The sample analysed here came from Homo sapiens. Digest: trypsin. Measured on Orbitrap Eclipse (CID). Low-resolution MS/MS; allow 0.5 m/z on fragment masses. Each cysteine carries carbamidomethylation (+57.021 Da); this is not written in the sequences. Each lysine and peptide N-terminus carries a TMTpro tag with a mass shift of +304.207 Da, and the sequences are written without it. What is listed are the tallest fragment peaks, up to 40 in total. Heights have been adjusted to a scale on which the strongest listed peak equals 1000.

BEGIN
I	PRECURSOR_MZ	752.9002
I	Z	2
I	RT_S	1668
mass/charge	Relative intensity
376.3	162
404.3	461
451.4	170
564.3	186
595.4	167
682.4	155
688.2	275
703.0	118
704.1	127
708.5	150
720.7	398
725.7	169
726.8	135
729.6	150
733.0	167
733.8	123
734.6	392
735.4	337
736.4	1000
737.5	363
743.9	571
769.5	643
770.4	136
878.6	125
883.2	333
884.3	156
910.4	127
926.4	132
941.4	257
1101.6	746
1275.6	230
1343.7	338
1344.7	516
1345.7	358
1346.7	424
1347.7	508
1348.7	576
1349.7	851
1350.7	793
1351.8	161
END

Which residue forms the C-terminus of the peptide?
That is lysine (K).

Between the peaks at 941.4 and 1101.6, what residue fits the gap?
Gap 160.2: cysteine (C) with carbamidomethylation, residue mass 160.0.

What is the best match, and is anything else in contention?
VCGDSSSGK
Confidence: firm

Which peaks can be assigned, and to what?
376.3 a1; 404.3 b1; 451.4 y1; 564.3 b2; 595.4 y3; 682.4 y4; 736.4 b4; 737.5 b4 isotope; 743.9 precursor-H2O++; 769.5 y5; 770.4 y5 isotope; 910.4 b6; 941.4 y7; 1101.6 y8

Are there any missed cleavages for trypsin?
Missed sites: 0.

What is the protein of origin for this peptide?
Photoreceptor-specific nuclear receptor (NR2E3, Q9Y5X4), residues 49 to 57.

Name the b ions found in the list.
b1, b2, b4 and b6.